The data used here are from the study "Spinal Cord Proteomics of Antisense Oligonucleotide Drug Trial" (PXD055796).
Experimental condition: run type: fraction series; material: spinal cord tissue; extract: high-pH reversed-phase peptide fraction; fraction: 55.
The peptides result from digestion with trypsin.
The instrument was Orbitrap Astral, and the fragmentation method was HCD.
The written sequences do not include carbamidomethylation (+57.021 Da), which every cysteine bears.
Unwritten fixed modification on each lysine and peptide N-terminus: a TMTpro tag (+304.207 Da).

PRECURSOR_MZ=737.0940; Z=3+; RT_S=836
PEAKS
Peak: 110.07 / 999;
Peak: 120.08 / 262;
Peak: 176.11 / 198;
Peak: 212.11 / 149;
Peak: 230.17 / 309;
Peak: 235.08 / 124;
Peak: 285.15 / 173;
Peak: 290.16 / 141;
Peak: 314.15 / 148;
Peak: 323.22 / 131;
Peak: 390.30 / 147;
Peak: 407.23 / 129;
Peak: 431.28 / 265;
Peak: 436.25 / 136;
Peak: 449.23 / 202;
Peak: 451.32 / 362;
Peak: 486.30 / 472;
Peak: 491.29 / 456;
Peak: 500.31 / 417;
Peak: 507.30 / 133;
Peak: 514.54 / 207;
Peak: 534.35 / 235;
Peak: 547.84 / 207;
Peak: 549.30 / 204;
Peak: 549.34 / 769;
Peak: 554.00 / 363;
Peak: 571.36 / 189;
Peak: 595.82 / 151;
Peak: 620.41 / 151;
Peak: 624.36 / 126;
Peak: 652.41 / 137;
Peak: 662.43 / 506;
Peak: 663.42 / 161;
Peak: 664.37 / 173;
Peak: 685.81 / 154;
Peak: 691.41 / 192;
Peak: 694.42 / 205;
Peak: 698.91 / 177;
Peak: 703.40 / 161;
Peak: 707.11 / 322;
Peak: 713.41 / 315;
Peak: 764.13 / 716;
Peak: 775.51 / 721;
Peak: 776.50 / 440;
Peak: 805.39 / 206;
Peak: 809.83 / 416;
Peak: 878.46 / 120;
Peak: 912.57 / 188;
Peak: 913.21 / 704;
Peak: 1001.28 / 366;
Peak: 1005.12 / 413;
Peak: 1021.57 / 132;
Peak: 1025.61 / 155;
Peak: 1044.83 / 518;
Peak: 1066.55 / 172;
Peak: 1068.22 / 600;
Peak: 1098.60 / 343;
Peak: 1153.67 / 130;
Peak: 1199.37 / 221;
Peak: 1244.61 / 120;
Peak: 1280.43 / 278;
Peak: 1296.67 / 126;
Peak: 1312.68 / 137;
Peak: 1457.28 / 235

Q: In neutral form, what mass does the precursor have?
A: 2208.260 Da [(m/z − 1.00728) × 3].

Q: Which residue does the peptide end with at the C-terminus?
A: Lysine, K.

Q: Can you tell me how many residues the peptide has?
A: 13 residues.

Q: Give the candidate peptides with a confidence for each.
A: LMLLHSLPCFIEK
Assignment confidence: confident

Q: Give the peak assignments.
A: 451.32 = y1, 549.30 = y6^2, 549.34 = b2, 662.43 = b3, 775.51 = b4, 912.57 = b5, 491.29 = b6-H2O^2, 547.84 = b7-H2O^2, 390.30 = a1, 110.07 = immonium H, 120.08 = immonium F

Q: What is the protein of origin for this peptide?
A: Ferry endosomal RAB5 effector complex subunit 3 (FERRY3, Q9NQ89), residues 47 to 59.

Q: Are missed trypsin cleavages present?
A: No missed sites.

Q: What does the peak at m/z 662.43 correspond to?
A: m/z 662.43 is labelled b3, which refers to the first 3 residues (LML), charge 1+.